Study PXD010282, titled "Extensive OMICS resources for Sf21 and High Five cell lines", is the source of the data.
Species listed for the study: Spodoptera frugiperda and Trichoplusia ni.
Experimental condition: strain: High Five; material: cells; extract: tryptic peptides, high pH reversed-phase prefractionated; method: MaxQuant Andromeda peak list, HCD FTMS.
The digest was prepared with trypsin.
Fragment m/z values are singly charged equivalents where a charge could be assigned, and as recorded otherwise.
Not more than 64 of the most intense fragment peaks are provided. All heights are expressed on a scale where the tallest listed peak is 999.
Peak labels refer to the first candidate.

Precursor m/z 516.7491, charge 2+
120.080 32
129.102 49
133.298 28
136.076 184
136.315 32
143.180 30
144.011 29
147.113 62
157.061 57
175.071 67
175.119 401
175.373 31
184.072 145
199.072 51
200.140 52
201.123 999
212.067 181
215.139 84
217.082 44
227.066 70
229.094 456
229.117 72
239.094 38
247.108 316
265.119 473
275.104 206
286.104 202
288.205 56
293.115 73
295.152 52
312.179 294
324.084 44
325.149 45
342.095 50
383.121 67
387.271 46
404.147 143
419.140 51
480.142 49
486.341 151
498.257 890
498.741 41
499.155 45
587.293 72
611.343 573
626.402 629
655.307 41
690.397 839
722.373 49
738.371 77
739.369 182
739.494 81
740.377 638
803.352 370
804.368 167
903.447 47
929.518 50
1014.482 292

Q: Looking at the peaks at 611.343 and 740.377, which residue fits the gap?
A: The gap equals 129.034 and corresponds to glutamate (E), which has a residue mass of 129.043.

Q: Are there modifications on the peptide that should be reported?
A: No modifications to list.

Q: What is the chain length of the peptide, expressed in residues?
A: It has 7 residues.

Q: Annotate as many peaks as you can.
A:
136.076,Imm-Y
175.119,y1+
265.119,a2+
275.104,b2-H2O+
293.115,b2+
295.152,y2-NH3+
312.179,y2+
404.147,b3-H2O+
498.257,y3+
611.343,y4+
722.373,y5-H2O+
740.377,y5+
903.447,y6+

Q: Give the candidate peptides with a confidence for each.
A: EYEIWHR
Estimated confidence: 99%

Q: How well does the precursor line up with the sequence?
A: Calculated m/z: 516.7485; error: +1.1 ppm.